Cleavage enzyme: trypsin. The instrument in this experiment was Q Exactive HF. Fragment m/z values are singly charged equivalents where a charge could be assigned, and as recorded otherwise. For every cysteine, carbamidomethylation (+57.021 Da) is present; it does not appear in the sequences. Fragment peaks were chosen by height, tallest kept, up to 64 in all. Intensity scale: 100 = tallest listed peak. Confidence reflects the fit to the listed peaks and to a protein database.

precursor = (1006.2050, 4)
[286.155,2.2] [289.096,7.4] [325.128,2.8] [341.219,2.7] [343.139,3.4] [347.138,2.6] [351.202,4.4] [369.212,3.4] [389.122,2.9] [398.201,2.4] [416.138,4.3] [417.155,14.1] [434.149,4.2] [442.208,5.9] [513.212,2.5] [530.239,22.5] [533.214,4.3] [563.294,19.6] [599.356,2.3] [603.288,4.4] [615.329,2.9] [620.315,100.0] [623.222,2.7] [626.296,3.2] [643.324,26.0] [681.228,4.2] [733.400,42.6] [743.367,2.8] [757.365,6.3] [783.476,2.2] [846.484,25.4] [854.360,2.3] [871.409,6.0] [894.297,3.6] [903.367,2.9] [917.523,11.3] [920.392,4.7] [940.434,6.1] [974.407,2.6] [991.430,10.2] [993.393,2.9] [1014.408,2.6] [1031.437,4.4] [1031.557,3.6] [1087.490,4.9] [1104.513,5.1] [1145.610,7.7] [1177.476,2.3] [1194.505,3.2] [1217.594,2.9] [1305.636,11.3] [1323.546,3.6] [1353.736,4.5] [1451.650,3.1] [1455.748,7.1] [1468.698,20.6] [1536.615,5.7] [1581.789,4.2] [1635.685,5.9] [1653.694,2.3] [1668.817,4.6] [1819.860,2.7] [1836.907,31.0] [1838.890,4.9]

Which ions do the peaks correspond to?
563.294 [y4], 620.315 [y5], 733.400 [y6], 846.484 [y7], 917.523 [y8], 1031.557 [y9], 1145.610 [y10], 1305.636 [y11], 1468.698 [y12], 1581.789 [y13], 1668.817 [y14], 1836.907 [y16], 289.096 [b2], 417.155 [b3], 530.239 [b4], 643.324 [b5], 757.365 [b6], 871.409 [b7], 1031.437 [b8], 1194.505 [b9], 1323.546 [b10], 1653.694 [b14], 286.155 [y2-17], 603.288 [y5-17], 513.212 [b4-17], 626.296 [b5-17], 1014.408 [b8-17], 1177.476 [b9-17], 1536.615 [b13-18], 1635.685 [b14-18], 615.329 [a5], 341.219 [internal-LIN], 347.138 [internal-SCV], 369.212 [internal-PASI], 389.122 [internal-NNC], 416.138 [internal-WSC-18], 434.149 [internal-WSC], 533.214 [internal-VWSC]

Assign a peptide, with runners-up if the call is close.
CQQLINNCYESGSVWSCVPASIYCNNALIGPYQR
Assignment confidence: 0.99

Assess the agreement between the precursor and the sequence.
The m/z should be 1006.2077 in theory, so the error is -2.6 ppm.

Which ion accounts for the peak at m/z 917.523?
m/z 917.523: y8, the last 8 residues (ALIGPYQR), charge 1+.